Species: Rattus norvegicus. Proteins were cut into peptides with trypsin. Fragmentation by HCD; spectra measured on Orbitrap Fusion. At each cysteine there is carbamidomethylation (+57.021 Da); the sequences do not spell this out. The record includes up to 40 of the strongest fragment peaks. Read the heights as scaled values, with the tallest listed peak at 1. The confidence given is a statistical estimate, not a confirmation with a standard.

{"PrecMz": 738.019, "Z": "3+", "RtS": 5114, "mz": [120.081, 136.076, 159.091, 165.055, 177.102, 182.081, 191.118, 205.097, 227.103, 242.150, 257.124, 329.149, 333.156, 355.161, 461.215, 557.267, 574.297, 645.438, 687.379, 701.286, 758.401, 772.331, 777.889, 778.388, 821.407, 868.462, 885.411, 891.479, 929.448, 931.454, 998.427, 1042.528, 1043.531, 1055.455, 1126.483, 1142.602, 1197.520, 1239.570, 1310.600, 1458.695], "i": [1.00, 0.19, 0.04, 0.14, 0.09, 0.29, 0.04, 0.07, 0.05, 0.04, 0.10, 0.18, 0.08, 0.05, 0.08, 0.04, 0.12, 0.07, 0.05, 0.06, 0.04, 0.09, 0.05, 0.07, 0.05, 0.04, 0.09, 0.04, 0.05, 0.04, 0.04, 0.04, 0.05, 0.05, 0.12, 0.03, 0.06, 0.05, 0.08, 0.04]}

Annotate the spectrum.
182.081 (y1+ +Y); 329.149 (y2+ +F); 205.097 (b2+ +GF); 333.156 (b3+ +Q); 461.215 (b4+ +Q); 574.297 (b5+ +I); 687.379 (b6+ +L); 1458.695 (b13+); 778.388 (b14++ +P); 557.267 (b5-NH3+); 177.102 (a2+); 227.103 (internal PE); 242.150 (internal QI); 257.124 (internal QQ); 355.161 (internal PEQ); 120.081 (imm(F)); 136.076 (imm(Y))

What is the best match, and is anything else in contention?
GFQQILAGDYDHLPEQAFY 99%